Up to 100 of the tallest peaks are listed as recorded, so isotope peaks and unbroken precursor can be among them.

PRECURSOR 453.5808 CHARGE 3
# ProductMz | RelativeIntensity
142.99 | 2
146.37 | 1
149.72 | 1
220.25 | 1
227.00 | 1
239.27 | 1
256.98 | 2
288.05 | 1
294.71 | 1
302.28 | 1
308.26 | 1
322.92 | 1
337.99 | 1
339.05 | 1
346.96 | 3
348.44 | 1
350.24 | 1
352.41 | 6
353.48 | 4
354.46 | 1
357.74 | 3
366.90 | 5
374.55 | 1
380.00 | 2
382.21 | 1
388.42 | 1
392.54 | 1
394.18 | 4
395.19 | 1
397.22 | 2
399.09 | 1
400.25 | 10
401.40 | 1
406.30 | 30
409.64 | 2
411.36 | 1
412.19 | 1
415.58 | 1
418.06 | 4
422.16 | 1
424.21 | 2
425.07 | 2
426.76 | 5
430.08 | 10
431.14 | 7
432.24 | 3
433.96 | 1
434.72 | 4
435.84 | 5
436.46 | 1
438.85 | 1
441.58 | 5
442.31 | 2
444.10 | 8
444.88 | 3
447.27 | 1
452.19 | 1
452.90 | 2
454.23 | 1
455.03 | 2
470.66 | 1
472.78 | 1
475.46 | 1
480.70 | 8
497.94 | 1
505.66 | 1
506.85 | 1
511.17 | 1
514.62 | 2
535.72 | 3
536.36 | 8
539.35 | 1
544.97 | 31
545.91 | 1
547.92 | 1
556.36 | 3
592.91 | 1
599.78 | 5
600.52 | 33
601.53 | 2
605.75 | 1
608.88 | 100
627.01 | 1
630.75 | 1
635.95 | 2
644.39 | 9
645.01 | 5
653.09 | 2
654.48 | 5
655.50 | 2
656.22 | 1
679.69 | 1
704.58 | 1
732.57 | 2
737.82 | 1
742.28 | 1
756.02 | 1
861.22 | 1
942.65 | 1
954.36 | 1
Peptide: AAQQVEEQKSLK
Match probability: 0.99
Formula: C57H99N17O21 | Precursor mass error: +0.3 ppm | Explained intensity: 50% | Cleavages seen: 5 of 11 | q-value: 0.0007 | Protein's organism: Trichococcus patagoniensis | Residues the ladder does not order: V5-E6, E7-K12
Ions assigned: 142.99 b2 | 366.90 y6++ | 400.25 y10-H2O+++ | 406.30 y10+++ | 430.08 y11+++ | 480.70 y8++ | 544.97 y9++ | 608.88 y10++ | 644.39 y11++

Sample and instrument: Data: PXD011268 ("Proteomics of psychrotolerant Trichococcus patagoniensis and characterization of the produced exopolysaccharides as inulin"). The sample under study is from Trichococcus patagoniensis. The study examines cold adaptation in the psychrotolerant bacterium Trichococcus patagoniensis, which grows best at 30 °C but can grow below 0 °C and produces exopolysaccharide in the cold. Proteomes of cells grown at 0 °C and 30 °C were compared in quadruplicate cultures. Each sample was split into 4 gel slices, and the exopolysaccharide was characterised. Experimental condition: strain: DSM 18806T; material: cells; treatment: growth at 30 °C; extract: French press lysate, in-gel tryptic digest; fraction: gel slice d. For digestion, trypsin was used. MS/MS on LTQ Orbitrap, fragmentation by CID. Low-resolution MS/MS; allow 0.5 m/z on fragment masses.